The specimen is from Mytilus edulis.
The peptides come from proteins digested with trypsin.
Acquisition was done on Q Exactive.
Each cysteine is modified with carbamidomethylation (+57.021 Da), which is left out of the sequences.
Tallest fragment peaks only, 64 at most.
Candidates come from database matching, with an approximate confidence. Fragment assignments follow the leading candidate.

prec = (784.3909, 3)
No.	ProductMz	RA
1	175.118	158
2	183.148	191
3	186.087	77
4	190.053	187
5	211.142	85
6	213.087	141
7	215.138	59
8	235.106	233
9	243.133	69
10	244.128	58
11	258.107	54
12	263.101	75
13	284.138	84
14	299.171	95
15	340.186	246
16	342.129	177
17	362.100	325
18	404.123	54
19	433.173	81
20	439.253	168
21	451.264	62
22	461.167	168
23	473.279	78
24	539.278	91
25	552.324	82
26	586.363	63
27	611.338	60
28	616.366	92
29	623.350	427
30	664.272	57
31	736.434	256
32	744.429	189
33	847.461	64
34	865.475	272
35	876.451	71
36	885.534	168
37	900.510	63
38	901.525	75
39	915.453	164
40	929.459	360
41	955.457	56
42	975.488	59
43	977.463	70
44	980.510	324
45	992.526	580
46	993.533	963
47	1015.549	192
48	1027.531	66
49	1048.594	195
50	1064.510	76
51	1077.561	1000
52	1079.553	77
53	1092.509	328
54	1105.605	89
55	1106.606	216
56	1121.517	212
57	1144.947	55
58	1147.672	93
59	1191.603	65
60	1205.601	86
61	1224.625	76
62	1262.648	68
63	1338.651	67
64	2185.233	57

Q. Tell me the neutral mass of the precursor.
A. In daltons, 2350.151, from (m/z − 1.00728) × 3.

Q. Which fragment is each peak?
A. 175.118 y1+ | 340.186 internal PIE | 342.129 internal PDE | 404.123 internal CEN | 439.253 internal PIEV | 451.264 y3+ | 539.278 y9++ | 611.338 b6+ | 623.350 y5+ | 736.434 y6+ | 847.461 y7-H2O+ | 865.475 y7+ | 980.510 y8+ | 1077.561 y9+ | 1224.625 y10+ | 1338.651 y11+

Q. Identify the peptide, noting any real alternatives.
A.
1. ATPIEVLCENFPDELATYLR - 99%

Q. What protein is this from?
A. non-specific serine/threonine protein kinase (MEDL_5846, A0A8S3Q2D1), residues 273 to 292; number of other genes with the same peptide: 1.